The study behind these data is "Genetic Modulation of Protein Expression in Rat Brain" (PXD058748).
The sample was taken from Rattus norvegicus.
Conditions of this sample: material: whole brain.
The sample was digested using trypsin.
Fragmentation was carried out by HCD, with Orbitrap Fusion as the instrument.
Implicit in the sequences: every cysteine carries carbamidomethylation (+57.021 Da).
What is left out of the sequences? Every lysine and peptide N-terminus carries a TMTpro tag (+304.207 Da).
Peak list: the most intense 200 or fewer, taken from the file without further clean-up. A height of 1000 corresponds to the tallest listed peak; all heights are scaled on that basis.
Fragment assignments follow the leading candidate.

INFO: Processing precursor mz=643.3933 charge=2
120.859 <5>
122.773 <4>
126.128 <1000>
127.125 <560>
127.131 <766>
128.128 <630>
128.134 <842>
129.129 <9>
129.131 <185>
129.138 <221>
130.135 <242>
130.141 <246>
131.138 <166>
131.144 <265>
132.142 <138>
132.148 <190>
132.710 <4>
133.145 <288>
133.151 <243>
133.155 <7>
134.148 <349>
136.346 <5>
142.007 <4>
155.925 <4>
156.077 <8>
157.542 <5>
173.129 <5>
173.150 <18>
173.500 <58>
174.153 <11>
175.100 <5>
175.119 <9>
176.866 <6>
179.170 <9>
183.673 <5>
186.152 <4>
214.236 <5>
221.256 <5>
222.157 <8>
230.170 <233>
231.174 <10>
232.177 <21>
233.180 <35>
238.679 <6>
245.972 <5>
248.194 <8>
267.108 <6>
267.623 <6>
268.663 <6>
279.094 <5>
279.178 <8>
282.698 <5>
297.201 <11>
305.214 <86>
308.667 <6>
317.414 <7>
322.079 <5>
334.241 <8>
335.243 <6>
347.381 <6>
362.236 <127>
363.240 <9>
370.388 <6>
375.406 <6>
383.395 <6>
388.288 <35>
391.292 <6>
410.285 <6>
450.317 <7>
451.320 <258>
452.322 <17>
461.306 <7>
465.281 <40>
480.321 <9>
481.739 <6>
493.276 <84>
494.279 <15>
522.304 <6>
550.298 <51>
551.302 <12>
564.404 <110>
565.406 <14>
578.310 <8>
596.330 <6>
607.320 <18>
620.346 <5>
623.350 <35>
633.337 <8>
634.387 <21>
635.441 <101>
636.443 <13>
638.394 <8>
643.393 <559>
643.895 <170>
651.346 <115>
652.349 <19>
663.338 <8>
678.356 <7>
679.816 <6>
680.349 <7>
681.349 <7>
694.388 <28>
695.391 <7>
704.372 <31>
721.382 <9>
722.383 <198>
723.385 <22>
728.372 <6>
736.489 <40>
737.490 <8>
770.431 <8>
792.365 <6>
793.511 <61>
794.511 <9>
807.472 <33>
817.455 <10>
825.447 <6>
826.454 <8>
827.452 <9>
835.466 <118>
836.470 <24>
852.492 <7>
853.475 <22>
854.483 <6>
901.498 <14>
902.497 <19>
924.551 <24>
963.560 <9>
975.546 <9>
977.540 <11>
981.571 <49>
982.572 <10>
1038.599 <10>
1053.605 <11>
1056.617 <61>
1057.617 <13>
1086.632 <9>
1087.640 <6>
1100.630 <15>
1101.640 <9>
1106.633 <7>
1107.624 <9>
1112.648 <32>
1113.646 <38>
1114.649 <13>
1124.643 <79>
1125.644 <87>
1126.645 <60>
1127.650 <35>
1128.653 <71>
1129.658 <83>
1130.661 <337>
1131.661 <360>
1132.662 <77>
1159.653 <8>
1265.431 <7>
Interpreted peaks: 451.320 (y1) | 564.404 (y2) | 635.441 (y3) | 736.489 (y4) | 793.511 (y5) | 924.551 (y6) | 362.236 (b1) | 493.276 (b2) | 550.298 (b3) | 651.346 (b4) | 722.383 (b5) | 835.466 (b6) | 633.337 (b4-18) | 704.372 (b5-18) | 817.455 (b6-18) | 334.241 (a1) | 465.281 (a2) | 522.304 (a3) | 623.350 (a4) | 694.388 (a5) | 807.472 (a6) | 634.387 (prec-18^2) | 643.393 (prec^2) | 305.214 (intact tag) | 126.128 (reporter) | 127.125 (reporter) | 127.131 (reporter) | 128.128 (reporter) | 128.134 (reporter) | 129.129 (reporter) | 129.131 (reporter) | 129.138 (reporter) | 130.135 (reporter) | 130.141 (reporter) | 131.138 (reporter) | 131.144 (reporter) | 132.142 (reporter) | 132.148 (reporter) | 133.145 (reporter) | 133.151 (reporter) | 133.155 (reporter) | 134.148 (reporter) | 363.240 (b1+i) | 452.322 (y1+i) | 494.279 (b2+i) | 551.302 (b3+i) | 565.406 (y2+i) | 636.443 (y3+i) | 643.895 (prec^2+i) | 652.349 (b4+i) | 695.391 (a5+i) | 723.385 (b5+i) | 737.490 (y4+i) | 794.511 (y5+i) | 836.470 (b6+i)
Proposed peptide: GMGTALK
How sure: 99%
PTMs: only the fixed ones
Molecular formula: C44[13C]14H102N10[15N]4O15S
Theoretical neutral mass: 1284.7721 Da
Error: -0.0 ppm
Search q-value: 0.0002
From protein: Prohibitin-2 (Phb2, Q5XIH7)
Species: Rattus norvegicus